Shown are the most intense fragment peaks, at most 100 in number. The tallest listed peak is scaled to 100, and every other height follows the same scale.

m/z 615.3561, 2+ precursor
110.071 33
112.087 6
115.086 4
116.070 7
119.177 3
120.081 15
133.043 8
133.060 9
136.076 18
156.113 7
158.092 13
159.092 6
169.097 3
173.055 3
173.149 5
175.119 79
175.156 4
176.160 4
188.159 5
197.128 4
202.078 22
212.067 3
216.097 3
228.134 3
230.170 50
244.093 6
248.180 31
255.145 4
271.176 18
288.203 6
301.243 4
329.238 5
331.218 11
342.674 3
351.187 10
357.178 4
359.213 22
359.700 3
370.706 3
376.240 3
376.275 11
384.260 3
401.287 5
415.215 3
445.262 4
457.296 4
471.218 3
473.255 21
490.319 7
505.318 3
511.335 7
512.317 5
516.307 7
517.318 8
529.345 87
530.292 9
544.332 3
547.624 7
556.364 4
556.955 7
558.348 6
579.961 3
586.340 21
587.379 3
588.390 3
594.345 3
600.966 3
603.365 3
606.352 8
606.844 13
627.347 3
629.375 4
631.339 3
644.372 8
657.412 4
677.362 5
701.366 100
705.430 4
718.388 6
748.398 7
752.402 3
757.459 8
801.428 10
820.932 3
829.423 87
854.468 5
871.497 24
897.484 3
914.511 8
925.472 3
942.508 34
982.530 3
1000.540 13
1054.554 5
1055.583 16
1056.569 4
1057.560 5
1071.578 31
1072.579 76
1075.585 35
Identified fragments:
- 112.087: imm. R-NH3
- 158.092: y(1)-NH3
- 175.119: y(1)
- 216.097: int(DQ-CO)
- 228.134: int(NL)
- 230.170: whole tag
- 244.093: int(DQ)
- 271.176: y(2)-NH3
- 288.203: y(2)
- 331.218: a(1)
- 357.178: int(LDQ)
- 359.213: b(1)
- 384.260: y(3)-NH3
- 401.287: y(3)
- 445.262: a(2)
- 471.218: int(NLDQ)
- 473.255: b(2)
- 511.335: y(4)-H2O
- 512.317: y(4)-NH3
- 529.345: y(4)
- 558.348: a(3)
- 586.340: b(3)
- 606.352: p-H2O(2+)
- 606.844: p-NH3(2+)
- 627.347: y(5)-NH3
- 644.372: y(5)
- 701.366: b(4)
- 757.459: y(6)
- 801.428: a(5)
- 829.423: b(5)
- 854.468: y(7)-NH3
- 871.497: y(7)
- 914.511: a(6)
- 942.508: b(6)
- 1055.583: b(7)
Candidate: [TMT6plex]-ENLDQILR (99%)
Modified residues: a TMT 6/10/11-plex tag on the N-terminus
Chemical formula: C50[13C]4H93N14[15N]O17
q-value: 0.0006
Order not shown by the fragments: none

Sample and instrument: The sample analysed here came from Chryseobacterium sp. P567. Conditions of this sample: strain: WX1; material: cells; time: 24 h; medium: doxycycline degradation medium. The sample was digested using trypsin. Fragment spectra were generated by HCD and measured on Orbitrap Exploris 480.